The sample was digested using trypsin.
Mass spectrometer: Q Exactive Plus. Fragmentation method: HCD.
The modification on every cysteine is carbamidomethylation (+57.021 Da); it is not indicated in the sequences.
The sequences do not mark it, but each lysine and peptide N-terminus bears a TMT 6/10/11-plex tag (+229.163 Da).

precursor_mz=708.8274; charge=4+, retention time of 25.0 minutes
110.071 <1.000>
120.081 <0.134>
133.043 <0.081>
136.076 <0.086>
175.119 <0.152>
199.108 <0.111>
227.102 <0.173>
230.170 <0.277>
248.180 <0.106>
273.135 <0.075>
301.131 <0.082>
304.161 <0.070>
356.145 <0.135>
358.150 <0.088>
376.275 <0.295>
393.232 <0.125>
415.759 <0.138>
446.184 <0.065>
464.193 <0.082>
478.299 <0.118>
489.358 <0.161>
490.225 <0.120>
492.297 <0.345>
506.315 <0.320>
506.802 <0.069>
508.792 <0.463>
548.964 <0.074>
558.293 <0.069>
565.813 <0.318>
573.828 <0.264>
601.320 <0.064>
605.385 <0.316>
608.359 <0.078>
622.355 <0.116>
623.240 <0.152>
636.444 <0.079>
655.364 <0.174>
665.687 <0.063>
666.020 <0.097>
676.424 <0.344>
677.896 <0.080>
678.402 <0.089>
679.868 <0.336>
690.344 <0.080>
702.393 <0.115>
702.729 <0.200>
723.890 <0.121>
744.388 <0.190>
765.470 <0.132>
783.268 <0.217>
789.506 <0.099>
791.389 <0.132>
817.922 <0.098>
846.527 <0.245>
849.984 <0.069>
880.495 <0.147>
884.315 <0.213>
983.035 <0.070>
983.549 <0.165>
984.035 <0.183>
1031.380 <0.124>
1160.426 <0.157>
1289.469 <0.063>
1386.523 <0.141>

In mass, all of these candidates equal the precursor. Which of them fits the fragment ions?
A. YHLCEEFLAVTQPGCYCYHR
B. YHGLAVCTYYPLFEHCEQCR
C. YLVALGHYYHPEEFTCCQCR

C, i.e. YLVALGHYYHPEEFTCCQCR. Per candidate, the matched b and y ions number 2 for A, 2 for B and 19 for C.

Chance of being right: 99%
Identified fragments: immonium H at 110.071, immonium F at 120.081, immonium C(cam) at 133.043, immonium Y at 136.076, y(1) at 175.119, PE-CO internal at 199.108, PE internal at 227.102, cleaved tag at 230.170, HY-CO internal at 273.135, HY internal at 301.131, PEE internal at 356.145, GHY internal at 358.150, b(1) at 393.232, y(3)-NH3 at 446.184, HYY internal at 464.193, b(7)++ at 492.297, b(2) at 506.315, b(12)+++ at 558.293, b(8)++ at 573.828, b(3) at 605.385, y(4) at 623.240, b(9)++ at 655.364, b(4) at 676.424, b(10)++ at 723.890, y(5) at 783.268, b(5) at 789.506, b(6) at 846.527, y(6) at 884.315, y(7) at 1031.380, y(8) at 1160.426, y(9) at 1289.469, y(10) at 1386.523